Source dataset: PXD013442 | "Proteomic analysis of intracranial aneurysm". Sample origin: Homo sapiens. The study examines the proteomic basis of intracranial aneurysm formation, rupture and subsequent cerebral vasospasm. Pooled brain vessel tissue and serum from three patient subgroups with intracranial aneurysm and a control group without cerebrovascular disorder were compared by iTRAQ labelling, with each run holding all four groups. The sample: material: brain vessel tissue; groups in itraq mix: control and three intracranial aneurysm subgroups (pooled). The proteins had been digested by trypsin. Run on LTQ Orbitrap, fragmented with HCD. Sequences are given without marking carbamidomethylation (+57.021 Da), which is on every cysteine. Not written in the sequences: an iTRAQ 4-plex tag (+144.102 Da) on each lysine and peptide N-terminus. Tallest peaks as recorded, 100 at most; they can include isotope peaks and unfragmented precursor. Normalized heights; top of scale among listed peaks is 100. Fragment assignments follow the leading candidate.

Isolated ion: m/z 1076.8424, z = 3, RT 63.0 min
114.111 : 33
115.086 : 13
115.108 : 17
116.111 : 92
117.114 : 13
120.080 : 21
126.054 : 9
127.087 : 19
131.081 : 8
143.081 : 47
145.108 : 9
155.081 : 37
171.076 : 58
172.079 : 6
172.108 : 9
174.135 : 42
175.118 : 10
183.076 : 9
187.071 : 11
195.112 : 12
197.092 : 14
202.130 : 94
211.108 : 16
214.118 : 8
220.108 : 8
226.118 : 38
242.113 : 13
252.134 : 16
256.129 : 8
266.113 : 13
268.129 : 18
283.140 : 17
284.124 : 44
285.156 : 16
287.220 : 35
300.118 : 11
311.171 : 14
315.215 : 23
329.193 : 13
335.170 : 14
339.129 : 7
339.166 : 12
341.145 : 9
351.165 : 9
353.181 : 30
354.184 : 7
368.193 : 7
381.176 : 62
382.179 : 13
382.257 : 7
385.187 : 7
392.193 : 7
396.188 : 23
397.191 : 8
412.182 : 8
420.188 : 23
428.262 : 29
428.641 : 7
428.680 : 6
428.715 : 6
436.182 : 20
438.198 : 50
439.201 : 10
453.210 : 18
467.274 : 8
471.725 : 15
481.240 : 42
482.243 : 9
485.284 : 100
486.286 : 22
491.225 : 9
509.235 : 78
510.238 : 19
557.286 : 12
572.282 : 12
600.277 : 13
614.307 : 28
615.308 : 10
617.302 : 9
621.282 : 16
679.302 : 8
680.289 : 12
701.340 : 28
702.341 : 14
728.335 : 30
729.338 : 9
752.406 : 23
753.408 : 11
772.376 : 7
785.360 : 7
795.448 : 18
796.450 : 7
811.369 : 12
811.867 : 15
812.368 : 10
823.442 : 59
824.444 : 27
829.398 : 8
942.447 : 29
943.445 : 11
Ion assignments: 114.111 = tag reporter, 115.108 = tag reporter, 116.111 = tag reporter, 117.114 = tag reporter, 120.080 = imm. F, 145.108 = intact tag, 174.135 = a1+, 175.118 = y1+, 202.130 = b1+, 242.113 = internal-P[+15.9949]GA, 252.134 = internal-GPP, 266.113 = internal-PGE-H2O, 268.129 = internal-P[+15.9949]GP, 283.140 = internal-GPQ, 284.124 = internal-PGE, 287.220 = a2+, 300.118 = internal-GEP[+15.9949], 315.215 = b2+, 329.193 = y3+, 339.166 = internal-PP[+15.9949]GA, 381.176 = internal-P[+15.9949]GPP[+15.9949], 382.179 = internal-P[+15.9949]GPP[+15.9949] iso1, 396.188 = internal-P[+15.9949]GPQ, 397.191 = internal-P[+15.9949]GPQ iso1, 412.182 = internal-P[+15.9949]GAP[+15.9949]G, 428.262 = b3+, 438.198 = internal-P[+15.9949]GPP[+15.9949]G, 439.201 = internal-P[+15.9949]GPP[+15.9949]G iso1, 453.210 = internal-P[+15.9949]GPQG, 467.274 = b4-H2O+, 471.725 = y10++, 485.284 = b4+, 486.286 = b4+ iso1, 509.235 = internal-P[+15.9949]GPP[+15.9949]GA, 510.238 = internal-P[+15.9949]GPP[+15.9949]GA iso1, 557.286 = y5+, 600.277 = internal-P[+15.9949]GPQGF, 614.307 = y6+, 615.308 = y6+ iso1, 621.282 = y13++, 701.340 = y7+, 702.341 = y7+ iso1, 752.406 = b7+, 753.408 = b7+ iso1, 772.376 = y8+, 795.448 = a8+, 796.450 = a8+ iso1, 811.369 = y17++, 811.867 = y17++ iso1, 812.368 = y17++ iso2, 823.442 = b8+, 824.444 = b8+ iso1, 829.398 = y9+, 942.447 = y10+, 943.445 = y10+ iso1
Suggested sequence: GLP[+15.9949]GPP[+15.9949]GAP[+15.9949]GPQGFQGPPGEP[+15.9949]GEP[+15.9949]GASGPMGPR
Estimated confidence: 55%
Alternatives: GLP[+15.9949]GPP[+15.9949]GAPGPQGFQGPP[+15.9949]GEP[+15.9949]GEP[+15.9949]GASGPMGPR [10%]; something else [35%]
Observed mass: 3227.505 Da